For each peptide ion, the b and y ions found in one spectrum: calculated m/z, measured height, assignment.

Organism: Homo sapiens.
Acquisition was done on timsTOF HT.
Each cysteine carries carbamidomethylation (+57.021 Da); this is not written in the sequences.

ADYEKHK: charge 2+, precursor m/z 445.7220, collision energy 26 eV
	mz:284.1717 ab:1000 y2
	mz:412.2667 ab:845 y3
	mz:704.3726 ab:833 y5
	mz:479.1772 ab:464 b4
	mz:541.3093 ab:464 y4
	mz:819.3995 ab:440 y6
	mz:744.3311 ab:417 b6

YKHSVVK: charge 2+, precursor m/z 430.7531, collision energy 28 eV
	mz:516.2565 ab:1000 b4
	mz:569.3406 ab:914 y5
	mz:714.3933 ab:886 b6
	mz:697.4355 ab:757 y6
	mz:292.1656 ab:657 b2
	mz:429.2245 ab:657 b3
	mz:345.2496 ab:643 y3
	mz:432.2816 ab:600 y4
	mz:615.3250 ab:428 b5

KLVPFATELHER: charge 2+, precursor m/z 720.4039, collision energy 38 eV
	mz:1099.5531 ab:1000 y9
	mz:341.2547 ab:588 b3
	mz:585.3759 ab:480 b5
	mz:855.4319 ab:437 y7
	mz:304.1616 ab:403 y2
	mz:886.5033 ab:285 b8
	mz:1311.7056 ab:232 y11
	mz:784.3948 ab:229 y6
	mz:441.2205 ab:217 y3
	mz:1136.6462 ab:211 b10
	mz:1002.5003 ab:186 y8
	mz:1198.6215 ab:180 y10
	mz:438.3075 ab:161 b4
	mz:242.1863 ab:142 b2
	mz:656.4130 ab:133 b6
	mz:683.3471 ab:130 y5
	mz:554.3045 ab:115 y4